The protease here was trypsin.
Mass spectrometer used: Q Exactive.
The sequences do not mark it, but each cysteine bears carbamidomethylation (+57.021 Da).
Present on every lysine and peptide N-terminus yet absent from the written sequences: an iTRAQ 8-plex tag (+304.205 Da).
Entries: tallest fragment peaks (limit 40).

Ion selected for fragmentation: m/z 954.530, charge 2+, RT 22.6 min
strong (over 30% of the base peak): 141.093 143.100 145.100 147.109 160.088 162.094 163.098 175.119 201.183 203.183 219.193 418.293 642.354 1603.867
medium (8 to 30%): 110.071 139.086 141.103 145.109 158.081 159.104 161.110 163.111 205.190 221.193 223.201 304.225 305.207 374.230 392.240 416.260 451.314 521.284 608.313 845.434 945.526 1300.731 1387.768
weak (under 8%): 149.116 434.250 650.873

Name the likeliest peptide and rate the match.
SESPKEPEQLR
ID confidence: high

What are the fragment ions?
642.354 → y5
175.119 → y1
305.207 → intact tag
1387.768 → y9
1300.731 → y8
608.313 → b3
521.284 → b2
416.260 → y3
392.240 → b1
945.526 → precursor-H2O²⁺
650.873 → y8²⁺